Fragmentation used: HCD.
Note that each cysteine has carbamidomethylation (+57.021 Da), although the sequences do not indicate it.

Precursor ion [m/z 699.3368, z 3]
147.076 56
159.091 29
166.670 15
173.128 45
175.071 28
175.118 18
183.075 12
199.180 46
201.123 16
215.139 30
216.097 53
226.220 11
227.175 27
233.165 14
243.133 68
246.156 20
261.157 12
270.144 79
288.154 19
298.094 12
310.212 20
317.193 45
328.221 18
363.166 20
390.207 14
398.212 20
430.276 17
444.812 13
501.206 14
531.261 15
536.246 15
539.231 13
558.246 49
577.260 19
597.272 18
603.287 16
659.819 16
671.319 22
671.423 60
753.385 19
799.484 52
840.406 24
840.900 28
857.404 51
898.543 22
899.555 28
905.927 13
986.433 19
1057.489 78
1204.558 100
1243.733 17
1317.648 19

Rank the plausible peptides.
SSLEFSQIFAEWLCHNK 99%

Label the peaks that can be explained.
1204.558: y9
270.144: b3-H2O
1057.489: y8
243.133: int. LE
147.076: a2
216.097: int. SQ
857.404: y6
558.246: y4
173.128: int. SL-CO
215.139: int. LE-CO
159.091: imm. W
175.071: b2
840.406: y13++
671.319: y5
398.212: y3
363.166: int. FSQ
986.433: y7
288.154: b3
1317.648: y10
201.123: int. SL
298.094: int. CH
261.157: y2

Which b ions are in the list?
b2 and b3.